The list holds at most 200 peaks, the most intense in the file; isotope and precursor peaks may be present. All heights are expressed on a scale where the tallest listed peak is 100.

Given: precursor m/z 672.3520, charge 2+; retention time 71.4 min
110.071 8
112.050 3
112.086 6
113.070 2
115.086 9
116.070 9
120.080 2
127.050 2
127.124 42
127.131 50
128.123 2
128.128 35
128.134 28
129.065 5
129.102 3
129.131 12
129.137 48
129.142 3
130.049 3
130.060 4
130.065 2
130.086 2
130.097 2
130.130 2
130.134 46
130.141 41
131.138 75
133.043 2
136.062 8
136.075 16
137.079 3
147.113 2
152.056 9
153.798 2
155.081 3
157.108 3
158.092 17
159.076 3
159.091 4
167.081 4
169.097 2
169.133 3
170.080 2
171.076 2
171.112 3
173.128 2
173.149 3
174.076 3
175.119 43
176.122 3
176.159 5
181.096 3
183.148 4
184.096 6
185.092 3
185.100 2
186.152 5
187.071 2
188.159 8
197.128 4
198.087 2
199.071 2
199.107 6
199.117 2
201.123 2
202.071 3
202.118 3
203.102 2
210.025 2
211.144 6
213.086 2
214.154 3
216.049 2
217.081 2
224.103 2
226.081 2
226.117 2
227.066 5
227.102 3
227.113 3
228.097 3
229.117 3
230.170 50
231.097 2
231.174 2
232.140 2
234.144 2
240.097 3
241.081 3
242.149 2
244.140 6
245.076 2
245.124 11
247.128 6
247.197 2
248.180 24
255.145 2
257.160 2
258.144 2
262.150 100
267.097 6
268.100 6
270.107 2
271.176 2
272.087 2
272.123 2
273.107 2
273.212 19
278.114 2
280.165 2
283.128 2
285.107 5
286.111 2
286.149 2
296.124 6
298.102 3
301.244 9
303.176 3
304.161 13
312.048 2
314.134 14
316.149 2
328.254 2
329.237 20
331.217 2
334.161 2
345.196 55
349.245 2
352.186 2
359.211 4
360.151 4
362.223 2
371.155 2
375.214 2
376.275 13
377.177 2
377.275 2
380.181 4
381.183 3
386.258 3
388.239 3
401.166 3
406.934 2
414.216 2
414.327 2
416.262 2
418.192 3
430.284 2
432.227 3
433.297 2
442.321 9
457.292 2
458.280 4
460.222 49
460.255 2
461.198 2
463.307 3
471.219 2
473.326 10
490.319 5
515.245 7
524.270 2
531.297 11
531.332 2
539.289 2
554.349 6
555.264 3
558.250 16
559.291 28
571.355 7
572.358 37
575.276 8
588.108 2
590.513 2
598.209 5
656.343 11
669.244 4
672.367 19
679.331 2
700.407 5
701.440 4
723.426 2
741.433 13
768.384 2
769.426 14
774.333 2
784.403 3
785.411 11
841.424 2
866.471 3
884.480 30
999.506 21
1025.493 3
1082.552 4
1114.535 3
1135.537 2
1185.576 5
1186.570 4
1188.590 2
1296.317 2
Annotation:
- 175.119: y1 +R
- 262.150: y2 +S
- 377.177: y3 +D
- 575.276: y5 +PT
- 785.411: y7 +PL
- 884.480: y8 +V
- 999.506: y9 +D
- 345.196: b1 +(+229.16)-N(+0.98)
- 460.222: b2 +D
- 559.291: b3 +V
- 656.343: b4 +P
- 769.426: b5 +L
- 866.471: b6 +P
- 1082.552: b8 +TD
- 157.108: y1-H2O
- 158.092: y1-NH3
- 244.140: y2-H2O
- 245.124: y2-NH3
- 360.151: y3-NH3
- 461.198: y4-NH3
- 558.250: y5-NH3
- 768.384: y7-NH3
- 432.227: a2
- 531.297: a3
- 741.433: a5
- 169.133: int(VP-CO)
- 171.112: int(PT-CO)
- 181.096: int(PT-H2O)
- 183.148: int(PL-CO)
- 197.128: int(VP)
- 199.071: int(TD-H2O)
- 199.107: int(PT)
- 211.144: int(PL)
- 217.081: int(TD)
- 296.124: int(PTD-H2O)
- 314.134: int(PTD)
- 401.166: int(PTDS)
- 524.270: int(PLPTD)
- 112.086: immonium R-NH3
- 230.170: whole tag
- 127.124: tag reporter
- 127.131: tag reporter
- 128.123: tag reporter
- 128.128: tag reporter
- 128.134: tag reporter
- 129.131: tag reporter
- 129.137: tag reporter
- 129.142: tag reporter
- 130.130: tag reporter
- 130.134: tag reporter
- 130.141: tag reporter
- 131.138: tag reporter
- 176.122: y1 iso1
- 231.174: whole tag iso1
Likeliest peptide: (+229.16)-N(+0.98)DVPLPTDSR
Estimated confidence: 99%
Alternatives: none close
Modifications: a TMT 6/10/11-plex tag on the N-terminus and deamidation on N1; Formula: C54[13C]4H95N14[15N]O21; Precursor mass error: -2.8 ppm; Explained intensity: 62%; Backbone bonds with an ion: 9 of 9; Protein match: Junctional adhesion molecule C (JAM3, Q9BX67); Protein positions: 176-185; Neutral mass: 1342.689 Da; Stretches of unproven order: none

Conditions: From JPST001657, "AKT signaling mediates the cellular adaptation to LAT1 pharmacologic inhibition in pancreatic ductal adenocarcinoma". Species of origin: Homo sapiens. Sample details: strain: MIA PaCa-2; material: cells. The peptides come from proteins digested with trypsin. Data were collected on Q Exactive.